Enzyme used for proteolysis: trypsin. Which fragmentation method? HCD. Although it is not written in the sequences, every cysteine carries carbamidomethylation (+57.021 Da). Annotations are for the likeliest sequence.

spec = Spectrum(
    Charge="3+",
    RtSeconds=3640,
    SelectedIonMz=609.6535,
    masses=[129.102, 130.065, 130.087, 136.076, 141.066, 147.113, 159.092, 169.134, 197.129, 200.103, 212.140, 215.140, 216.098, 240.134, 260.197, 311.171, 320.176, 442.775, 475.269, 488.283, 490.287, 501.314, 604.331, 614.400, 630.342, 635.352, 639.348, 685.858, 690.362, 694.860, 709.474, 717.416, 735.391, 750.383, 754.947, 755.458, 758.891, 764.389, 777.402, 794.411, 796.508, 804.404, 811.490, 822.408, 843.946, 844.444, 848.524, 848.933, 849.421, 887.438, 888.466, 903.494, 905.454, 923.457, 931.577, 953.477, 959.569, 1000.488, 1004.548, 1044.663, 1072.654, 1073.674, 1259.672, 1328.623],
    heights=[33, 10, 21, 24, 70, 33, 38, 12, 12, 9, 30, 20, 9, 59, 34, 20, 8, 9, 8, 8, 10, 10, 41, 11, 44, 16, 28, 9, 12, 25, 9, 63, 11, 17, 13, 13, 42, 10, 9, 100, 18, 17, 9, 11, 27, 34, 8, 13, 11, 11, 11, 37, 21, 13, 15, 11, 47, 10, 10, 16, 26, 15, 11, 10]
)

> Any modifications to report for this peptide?
The answer is yes: carbamylation on the N-terminus.

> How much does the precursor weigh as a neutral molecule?
Using (m/z − 1.00728) × 3, the mass is 1825.939 Da.

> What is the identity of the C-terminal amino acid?
Lysine, K.

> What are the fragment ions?
* 129.102 = y1-H2O
* 130.087 = y1-NH3
* 141.066 = b1
* 147.113 = y1
* 200.103 = internal AQ
* 212.140 = a2
* 240.134 = b2
* 260.197 = y2
* 311.171 = b3
* 488.283 = y5
* 630.342 = y11²⁺
* 635.352 = y6
* 685.858 = y12-H2O²⁺
* 694.860 = y12²⁺
* 750.383 = y13-NH3²⁺
* 758.891 = y13²⁺
* 764.389 = y7
* 794.411 = y14²⁺
* 843.946 = y15²⁺
* 844.444 = y15²⁺+i
* 1259.672 = y11

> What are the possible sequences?
[Carbamyl]-PVAQEPERIEFGGNIK
Estimated confidence: 0.99

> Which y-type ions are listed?
y1, y2, y5, y6, y7, y11, y12, y13, y14 and y15.

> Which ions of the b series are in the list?
b1, b2 and b3.